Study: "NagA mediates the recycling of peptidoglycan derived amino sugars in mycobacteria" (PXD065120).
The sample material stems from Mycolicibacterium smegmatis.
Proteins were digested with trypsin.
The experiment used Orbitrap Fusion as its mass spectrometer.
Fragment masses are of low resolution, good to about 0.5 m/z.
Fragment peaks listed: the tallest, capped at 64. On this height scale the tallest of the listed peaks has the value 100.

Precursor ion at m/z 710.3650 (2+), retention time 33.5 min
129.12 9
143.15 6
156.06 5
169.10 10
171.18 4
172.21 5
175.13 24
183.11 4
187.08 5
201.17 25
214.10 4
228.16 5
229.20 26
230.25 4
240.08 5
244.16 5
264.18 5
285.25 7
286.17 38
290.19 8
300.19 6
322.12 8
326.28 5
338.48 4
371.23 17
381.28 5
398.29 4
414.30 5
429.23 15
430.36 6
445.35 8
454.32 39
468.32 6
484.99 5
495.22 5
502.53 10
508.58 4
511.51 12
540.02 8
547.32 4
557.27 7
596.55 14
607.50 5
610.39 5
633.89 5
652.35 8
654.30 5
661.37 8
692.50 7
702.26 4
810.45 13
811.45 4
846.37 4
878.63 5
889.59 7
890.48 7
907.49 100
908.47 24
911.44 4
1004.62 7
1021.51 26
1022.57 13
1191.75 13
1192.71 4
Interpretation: VEGLNPTGSFKDR [99%]
Elemental formula: C61H98N18O21
Mass error: +0.0 ppm
Matched intensity: 64%
Bond coverage: 8 of 12
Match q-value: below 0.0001
Protein match: Threonine synthase (thrC, A0R220)
Residues: 59-71
Taxon: Mycolicibacterium smegmatis
Neutral mass: 1418.715 Da
Order not shown by the fragments: V1-E2, T7-G8, S9-K11
Annotated peaks:
y1 175.13
a2 201.17
b2 229.20
b3 286.17
y2 290.19
a4 371.23
b4-H2O 381.28
y8++ 454.32
b5-H2O 495.22
y9-H2O++ 502.53
y9++ 511.51
y4-H2O 547.32
y11++ 596.55
b6 610.39
y5 652.35
y7 810.45
y7 isotope 811.45
y8 907.49
y8 isotope 908.47
y9 1021.51
y9 isotope 1022.57
y11 1191.75
y11 isotope 1192.71